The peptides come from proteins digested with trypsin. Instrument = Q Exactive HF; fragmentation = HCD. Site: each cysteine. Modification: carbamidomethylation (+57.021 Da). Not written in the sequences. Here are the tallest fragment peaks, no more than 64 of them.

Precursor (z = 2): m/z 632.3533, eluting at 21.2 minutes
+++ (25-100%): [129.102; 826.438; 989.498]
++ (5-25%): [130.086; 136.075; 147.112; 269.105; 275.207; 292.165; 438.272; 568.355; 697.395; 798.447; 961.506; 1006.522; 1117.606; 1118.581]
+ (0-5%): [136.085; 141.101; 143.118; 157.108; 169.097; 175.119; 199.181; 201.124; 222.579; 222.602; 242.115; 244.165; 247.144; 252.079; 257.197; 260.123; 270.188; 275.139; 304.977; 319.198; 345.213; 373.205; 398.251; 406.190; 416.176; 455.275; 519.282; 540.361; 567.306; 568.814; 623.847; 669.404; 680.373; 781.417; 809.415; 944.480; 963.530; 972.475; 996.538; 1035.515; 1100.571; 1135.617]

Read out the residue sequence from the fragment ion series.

Given a precursor m/z of 632.3533 and a charge of 2+, the neutral mass equals 1262.692 Da.

The y series is read from the C-terminus and starts from water plus a proton (19.018):
y1 147.112: +128.094 = K
y2 275.207: +128.095 = K
y3 438.272: +163.065 = Y
y4 567.306: +129.034 = E
Final y -> MH+: 696.39 = a gap, not read here

With a proton (1.007) as the starting point, the b ladder from the N-terminus reads:
b2 270.188: +269.181 = possibly L/I + R (order not shown)
b3 398.251: +128.063 = Q
b4 455.275: +57.024 = G
b5 568.355: +113.080 = L/I
b6 697.395: +129.040 = E
b7 826.438: +129.043 = E
b8 989.498: +163.060 = Y
b9 1117.606: +128.108 = K
MH+ - H2O - last b ion: 128.08 = K

What the steps support is <269.181>QGLEEYKK; they leave the rest open. L = Leu or Ile.

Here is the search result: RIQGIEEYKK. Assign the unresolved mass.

269.181 Da is RI, whose residues add up to 269.185.
Calculated mass 1262.698 Da; observed 1262.692 Da.

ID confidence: 0.99
Peaks accounted for: 129.102: y1-H2O | 130.086: y1-NH3 | 136.075: imm(Y) | 147.112: y1 | 257.197: y2-H2O | 270.188: b2 | 275.207: y2 | 292.165: int(YK) | 398.251: b3 | 438.272: y3 | 455.275: b4 | 540.361: a5 | 567.306: y4 | 568.355: b5 | 623.847: precursor-NH3^2+ | 669.404: a6 | 680.373: b6-NH3 | 697.395: b6 | 798.447: a7 | 809.415: b7-NH3 | 826.438: b7 | 961.506: a8 | 972.475: b8-NH3 | 989.498: b8 | 1100.571: b9-NH3 | 1117.606: b9